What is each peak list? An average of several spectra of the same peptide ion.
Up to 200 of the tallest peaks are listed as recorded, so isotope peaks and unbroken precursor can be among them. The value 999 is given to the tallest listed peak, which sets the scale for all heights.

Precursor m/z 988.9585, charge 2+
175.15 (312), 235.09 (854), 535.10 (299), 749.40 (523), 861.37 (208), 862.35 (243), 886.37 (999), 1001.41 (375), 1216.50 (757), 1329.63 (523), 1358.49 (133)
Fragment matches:
y1+: 175.15
a2+: 235.09
y7+: 749.40
y8+: 886.37
y9+: 1001.41
y11+: 1216.50
y12+: 1329.63
Best match: YVEQQLNTDHEGPFGSR
How sure: strong
Calculated mass: 1975.9024 Da | Backbone bonds with an ion: 6 of 16 | Residues the ladder does not order: Y1-Q5, N7-T8, E11-S16

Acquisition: In terms of species, the sample is from Zea mays. Which fragmentation method? HCD. MS2 resolution: low (0.5 m/z tolerance).